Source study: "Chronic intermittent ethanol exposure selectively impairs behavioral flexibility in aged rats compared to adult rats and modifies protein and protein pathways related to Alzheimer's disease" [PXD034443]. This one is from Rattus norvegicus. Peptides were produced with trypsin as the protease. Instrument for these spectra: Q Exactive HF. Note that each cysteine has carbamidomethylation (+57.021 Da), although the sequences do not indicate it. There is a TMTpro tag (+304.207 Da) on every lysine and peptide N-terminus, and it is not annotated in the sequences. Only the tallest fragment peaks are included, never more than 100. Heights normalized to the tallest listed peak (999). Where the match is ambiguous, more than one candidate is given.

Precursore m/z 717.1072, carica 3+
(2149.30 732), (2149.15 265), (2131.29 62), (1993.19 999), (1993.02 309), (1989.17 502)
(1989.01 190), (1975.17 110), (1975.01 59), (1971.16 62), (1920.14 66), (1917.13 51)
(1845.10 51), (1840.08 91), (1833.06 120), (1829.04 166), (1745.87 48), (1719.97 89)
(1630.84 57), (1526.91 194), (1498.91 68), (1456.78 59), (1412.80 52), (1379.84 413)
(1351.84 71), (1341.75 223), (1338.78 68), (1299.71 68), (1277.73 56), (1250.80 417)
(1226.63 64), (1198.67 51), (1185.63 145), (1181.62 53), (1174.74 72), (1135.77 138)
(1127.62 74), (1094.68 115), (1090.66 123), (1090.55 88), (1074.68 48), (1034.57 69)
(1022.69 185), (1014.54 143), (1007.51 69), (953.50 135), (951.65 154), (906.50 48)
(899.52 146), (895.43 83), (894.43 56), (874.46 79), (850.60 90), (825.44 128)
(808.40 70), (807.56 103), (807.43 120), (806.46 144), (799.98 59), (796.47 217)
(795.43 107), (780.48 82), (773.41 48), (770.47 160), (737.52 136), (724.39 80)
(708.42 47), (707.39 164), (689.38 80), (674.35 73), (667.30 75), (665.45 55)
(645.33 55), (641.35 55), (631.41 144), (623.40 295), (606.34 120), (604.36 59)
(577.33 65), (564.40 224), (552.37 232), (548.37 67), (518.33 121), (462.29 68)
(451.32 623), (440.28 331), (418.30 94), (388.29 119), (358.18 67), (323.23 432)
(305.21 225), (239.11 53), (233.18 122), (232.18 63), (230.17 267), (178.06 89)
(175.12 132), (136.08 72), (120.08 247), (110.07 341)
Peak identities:
ion	m/z
y1	451.32
y2	552.37
y3	623.40
y4	770.47
y5	899.52
y6	1014.54
y7	1127.62
y8	1198.67
y9	1299.71
y10	1412.80
b1	737.52
b2	850.60
b3	951.65
b4	1022.69
b5	1135.77
b6	1250.80
b7	1379.84
b8	1526.91
a7	1351.84
a8	1498.91
p	2149.30
imm F	120.08
whole tag	305.21
Proposed sequence: KITALDEFATK
Certainty: 99%
Modified residues: only the fixed ones; Formula: C80[13C]21H168N16[15N]6O27; Mass error: +1.0 ppm; Matched intensity: 33%; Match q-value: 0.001; Peptide ends: one end was not made by the enzyme